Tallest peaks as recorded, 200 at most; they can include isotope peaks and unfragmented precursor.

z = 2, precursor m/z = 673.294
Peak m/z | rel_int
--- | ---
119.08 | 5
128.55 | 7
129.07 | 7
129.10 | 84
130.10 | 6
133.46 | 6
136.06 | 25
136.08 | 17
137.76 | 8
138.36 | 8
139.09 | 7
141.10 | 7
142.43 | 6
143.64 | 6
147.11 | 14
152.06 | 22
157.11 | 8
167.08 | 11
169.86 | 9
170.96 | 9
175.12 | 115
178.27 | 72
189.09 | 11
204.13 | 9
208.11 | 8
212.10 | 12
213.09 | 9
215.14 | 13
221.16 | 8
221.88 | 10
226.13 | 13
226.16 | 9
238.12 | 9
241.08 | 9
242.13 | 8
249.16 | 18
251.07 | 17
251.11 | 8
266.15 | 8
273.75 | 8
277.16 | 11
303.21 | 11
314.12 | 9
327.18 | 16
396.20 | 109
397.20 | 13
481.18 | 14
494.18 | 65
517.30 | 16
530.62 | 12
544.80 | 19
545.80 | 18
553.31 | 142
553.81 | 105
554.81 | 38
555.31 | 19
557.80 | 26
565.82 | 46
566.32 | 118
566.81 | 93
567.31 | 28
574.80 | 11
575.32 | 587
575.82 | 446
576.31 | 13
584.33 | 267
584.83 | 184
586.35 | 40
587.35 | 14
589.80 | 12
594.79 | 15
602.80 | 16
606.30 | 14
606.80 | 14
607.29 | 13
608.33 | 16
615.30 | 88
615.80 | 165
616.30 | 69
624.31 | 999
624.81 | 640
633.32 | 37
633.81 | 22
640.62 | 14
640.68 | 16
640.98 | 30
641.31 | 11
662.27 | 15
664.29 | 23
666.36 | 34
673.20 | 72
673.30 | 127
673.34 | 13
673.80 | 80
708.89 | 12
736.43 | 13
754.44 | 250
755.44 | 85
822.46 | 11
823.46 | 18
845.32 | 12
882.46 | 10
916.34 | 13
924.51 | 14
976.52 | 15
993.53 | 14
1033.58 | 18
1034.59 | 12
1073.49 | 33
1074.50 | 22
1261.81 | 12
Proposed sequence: S(ph)RTS(ph)PAPWKR
Assignment confidence: 98%
Explained intensity: 42%
Bonds covered: 5 of 9
Measured neutral mass: 1344.573 Da
Order not shown by the fragments: R2-S4, P5-A6, P7-W8
Interpreted peaks:
precursor-H3PO4(2+): 624.31
precursor-H3PO4(2+) iso1: 624.81
y6: 754.44
precursor(2+): 673.30
y1: 175.12
y6 iso1: 755.44
precursor(2+) iso1: 673.80
b4-H3PO4: 494.18
y4: 586.35
b9-H3PO4: 1073.49
precursor-H2O(2+): 664.29
b9-H3PO4 iso1: 1074.50
y7-H3PO4: 823.46
b3-H3PO4: 327.18
b6-H3PO4: 662.27
y8-H3PO4: 924.51
y4 iso1: 587.35
b2-H3PO4: 226.13
y9(2+): 589.80
y2: 303.21
internal PAP: 266.15
y1-H2O: 157.11

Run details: Organisms in this study: Saccharomyces cerevisiae and Homo sapiens. Sample conditions: extract: phosphopeptides (Fe(III)-IMAC enrichment). Instrument used: Orbitrap Fusion Lumos.